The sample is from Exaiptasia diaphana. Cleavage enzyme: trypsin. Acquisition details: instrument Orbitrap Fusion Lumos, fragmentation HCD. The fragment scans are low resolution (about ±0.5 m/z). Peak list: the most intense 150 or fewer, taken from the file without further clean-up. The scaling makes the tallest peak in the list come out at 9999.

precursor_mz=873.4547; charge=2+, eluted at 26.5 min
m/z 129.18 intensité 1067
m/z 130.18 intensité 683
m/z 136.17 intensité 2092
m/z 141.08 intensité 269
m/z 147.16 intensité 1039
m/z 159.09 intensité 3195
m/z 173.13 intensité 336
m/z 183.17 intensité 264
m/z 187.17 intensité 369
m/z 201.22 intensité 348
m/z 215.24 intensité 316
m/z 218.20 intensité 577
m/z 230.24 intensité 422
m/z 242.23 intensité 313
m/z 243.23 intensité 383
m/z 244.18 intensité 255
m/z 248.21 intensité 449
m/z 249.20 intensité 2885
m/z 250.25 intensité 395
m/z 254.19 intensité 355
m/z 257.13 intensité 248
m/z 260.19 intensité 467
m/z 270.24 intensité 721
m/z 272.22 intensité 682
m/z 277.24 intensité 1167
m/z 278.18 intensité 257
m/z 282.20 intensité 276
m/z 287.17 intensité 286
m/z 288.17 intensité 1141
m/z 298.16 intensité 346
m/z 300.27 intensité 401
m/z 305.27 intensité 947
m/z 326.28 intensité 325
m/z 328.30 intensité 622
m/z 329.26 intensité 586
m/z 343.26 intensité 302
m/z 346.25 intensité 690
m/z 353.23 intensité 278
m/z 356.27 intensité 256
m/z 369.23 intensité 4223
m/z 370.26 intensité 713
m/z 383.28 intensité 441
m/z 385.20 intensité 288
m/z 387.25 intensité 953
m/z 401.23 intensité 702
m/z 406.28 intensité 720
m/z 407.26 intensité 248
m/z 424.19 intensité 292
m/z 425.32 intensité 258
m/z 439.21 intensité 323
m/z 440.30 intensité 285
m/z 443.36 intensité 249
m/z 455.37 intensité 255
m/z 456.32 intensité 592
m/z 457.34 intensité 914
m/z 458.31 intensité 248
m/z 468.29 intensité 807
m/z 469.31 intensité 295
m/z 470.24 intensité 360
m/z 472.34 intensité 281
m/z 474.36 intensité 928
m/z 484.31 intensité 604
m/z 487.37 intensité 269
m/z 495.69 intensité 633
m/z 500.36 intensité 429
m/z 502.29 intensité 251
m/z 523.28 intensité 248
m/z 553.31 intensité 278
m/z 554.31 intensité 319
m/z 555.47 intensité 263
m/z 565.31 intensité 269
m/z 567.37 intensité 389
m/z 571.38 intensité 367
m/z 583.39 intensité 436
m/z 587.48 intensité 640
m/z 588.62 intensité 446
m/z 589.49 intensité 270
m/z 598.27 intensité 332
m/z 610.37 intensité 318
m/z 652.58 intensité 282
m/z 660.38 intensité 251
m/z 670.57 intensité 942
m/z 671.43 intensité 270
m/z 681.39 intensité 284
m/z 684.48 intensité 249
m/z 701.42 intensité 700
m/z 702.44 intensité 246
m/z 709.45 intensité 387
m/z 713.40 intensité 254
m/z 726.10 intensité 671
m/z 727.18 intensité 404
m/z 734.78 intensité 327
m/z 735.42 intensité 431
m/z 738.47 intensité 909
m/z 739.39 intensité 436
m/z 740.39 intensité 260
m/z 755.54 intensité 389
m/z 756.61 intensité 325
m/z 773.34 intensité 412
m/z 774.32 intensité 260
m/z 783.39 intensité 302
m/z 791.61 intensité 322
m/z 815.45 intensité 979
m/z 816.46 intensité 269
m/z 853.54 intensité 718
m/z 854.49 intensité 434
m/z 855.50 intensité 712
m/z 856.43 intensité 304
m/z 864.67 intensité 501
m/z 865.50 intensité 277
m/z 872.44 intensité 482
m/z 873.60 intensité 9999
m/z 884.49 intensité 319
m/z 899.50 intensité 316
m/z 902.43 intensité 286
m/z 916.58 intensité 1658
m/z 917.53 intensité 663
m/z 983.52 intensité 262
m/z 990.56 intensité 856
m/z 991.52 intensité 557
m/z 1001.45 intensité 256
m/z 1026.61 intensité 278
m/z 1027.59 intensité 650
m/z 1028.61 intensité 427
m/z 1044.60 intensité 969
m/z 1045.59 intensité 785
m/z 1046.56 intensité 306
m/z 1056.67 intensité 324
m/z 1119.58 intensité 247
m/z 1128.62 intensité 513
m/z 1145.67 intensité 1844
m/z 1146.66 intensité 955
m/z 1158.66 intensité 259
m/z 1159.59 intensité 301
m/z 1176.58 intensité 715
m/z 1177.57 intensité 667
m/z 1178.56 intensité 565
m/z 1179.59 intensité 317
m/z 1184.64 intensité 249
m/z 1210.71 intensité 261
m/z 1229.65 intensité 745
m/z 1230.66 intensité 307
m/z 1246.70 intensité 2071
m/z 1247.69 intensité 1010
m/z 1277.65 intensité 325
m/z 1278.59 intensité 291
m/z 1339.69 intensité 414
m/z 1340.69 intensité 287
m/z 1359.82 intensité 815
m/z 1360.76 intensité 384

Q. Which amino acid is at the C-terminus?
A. Lysine (K).

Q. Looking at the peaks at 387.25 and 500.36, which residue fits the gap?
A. Gap of 113.11 observed, consistent with residue mass 113.08 for leucine or isoleucine (L/I).

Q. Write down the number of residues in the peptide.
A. Residues: 15.

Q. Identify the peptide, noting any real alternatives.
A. {"VTE[+57.0215]LTTQTNNLQQAK": "85%"}

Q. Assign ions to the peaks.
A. 129.18 y1-H2O, 147.16 y1, 173.13 a2, 183.17 b2-H2O, 201.22 b2, 218.20 y2, 328.30 y3-H2O, 346.25 y3, 369.23 b3-H2O, 370.26 b3-H2O M+1, 387.25 b3, 456.32 y4-H2O, 457.34 y4-NH3, 458.31 y4-NH3 M+1, 472.34 a4, 474.36 y4, 500.36 b4, 583.39 b5-H2O, 587.48 y5, 701.42 y6, 702.44 b6, 815.45 y7, 816.46 y7 M+1, 864.67 parent-H2O^2, 899.50 y8-NH3, 916.58 y8, 917.53 y8 M+1, 1026.61 y9-H2O, 1044.60 y9, 1128.62 y10-NH3, 1145.67 y10, 1146.66 y10 M+1, 1159.59 b10, 1229.65 y11-NH3, 1230.66 y11-NH3 M+1, 1246.70 y11, 1247.69 y11 M+1, 1359.82 y12, 1360.76 y12 M+1

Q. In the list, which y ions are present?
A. y1, y2, y3, y4, y5, y6, y7, y8, y9, y10, y11 and y12.

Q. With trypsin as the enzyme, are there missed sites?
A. The peptide contains none.

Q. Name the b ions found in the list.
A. b2, b3, b4, b6 and b10.